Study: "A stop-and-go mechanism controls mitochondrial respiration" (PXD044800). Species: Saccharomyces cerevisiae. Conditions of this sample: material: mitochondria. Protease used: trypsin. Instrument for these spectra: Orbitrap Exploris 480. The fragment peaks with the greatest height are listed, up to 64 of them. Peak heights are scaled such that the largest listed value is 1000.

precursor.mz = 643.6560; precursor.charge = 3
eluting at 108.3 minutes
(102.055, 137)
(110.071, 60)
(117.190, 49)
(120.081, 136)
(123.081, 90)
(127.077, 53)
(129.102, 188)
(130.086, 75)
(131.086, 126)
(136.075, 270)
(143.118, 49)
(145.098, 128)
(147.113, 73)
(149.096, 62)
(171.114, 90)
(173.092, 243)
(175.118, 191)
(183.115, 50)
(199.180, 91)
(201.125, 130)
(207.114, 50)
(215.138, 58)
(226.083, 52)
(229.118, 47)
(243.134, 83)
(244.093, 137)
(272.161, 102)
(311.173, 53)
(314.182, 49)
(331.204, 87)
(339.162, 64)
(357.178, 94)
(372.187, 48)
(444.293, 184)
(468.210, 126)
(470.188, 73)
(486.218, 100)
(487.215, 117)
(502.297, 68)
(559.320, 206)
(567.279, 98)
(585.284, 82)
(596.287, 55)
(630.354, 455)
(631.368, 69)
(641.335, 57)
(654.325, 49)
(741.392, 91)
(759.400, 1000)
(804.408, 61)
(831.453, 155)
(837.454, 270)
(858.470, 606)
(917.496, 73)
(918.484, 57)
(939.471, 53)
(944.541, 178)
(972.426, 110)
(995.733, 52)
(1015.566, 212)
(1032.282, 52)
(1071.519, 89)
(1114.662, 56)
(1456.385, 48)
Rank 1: ENLEVSGENVVEADLK[Formyl]R (prob. 90%)
Formula: C80H133N23O32; Precursor mass error: -1.3 ppm; Intensity explained: 52%; Bond coverage: 12 of 16; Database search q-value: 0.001; Source protein: Cytochrome b-c1 complex subunit 2, mitochondrial (QCR2, P07257); Location: 183-199; Protein's organism: Saccharomyces cerevisiae; Observed mass: 1927.946 Da; Residues the ladder does not order: E1-N2, S6-N9
Matched peaks: 102.055 (a1) | 175.118 (y1) | 201.125 (internal EV-CO) | 215.138 (internal LE-CO) | 226.083 (b2-H2O) | 229.118 (internal EV) | 243.134 (internal LE) | 244.093 (b2) | 314.182 (y2-NH3) | 331.204 (y2) | 339.162 (b3-H2O) | 357.178 (b3) | 444.293 (y3) | 468.210 (b4-H2O) | 486.218 (b4) | 559.320 (y4) | 567.279 (b5-H2O) | 585.284 (b5) | 630.354 (y5) | 741.392 (y6-H2O) | 759.400 (y6) | 858.470 (y7) | 972.426 (b9)